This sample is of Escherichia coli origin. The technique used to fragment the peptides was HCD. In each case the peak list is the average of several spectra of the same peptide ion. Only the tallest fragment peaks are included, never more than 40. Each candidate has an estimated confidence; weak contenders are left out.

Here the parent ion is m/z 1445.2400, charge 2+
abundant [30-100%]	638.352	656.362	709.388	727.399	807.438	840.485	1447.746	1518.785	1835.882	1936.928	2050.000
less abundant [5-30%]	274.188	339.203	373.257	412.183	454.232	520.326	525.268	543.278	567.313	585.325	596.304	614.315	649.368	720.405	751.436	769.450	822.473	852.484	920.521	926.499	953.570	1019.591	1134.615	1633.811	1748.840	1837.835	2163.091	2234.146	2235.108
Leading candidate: ADAATLLALLTSDDAPTDDVLSAEFVVR, probability 99%
Modifications: none
Elemental formula: C126H205N31O46
Protein: Multiphosphoryl transfer protein (fruB, P69811)
Location: 266-293
Species: Escherichia coli
Explained peaks: 1447.746 = y13, 1936.928 = y18, 1518.785 = y14, 1835.882 = y17, 727.399 = b8, 840.485 = b9, 709.388 = b8-H2O, 2050.000 = y19, 638.352 = b7-H2O, 656.362 = b7, 807.438 = y7, 525.268 = b6-H2O, 1633.811 = y15, 1748.840 = y16, 1134.615 = y10, 1019.591 = y9, 822.473 = b9-H2O, 520.326 = y4, 543.278 = b6, 2163.091 = y20, 649.368 = y5, 274.188 = y2, 920.521 = y8, 720.405 = y6, 373.257 = y3, 412.183 = b5-H2O, 953.570 = b10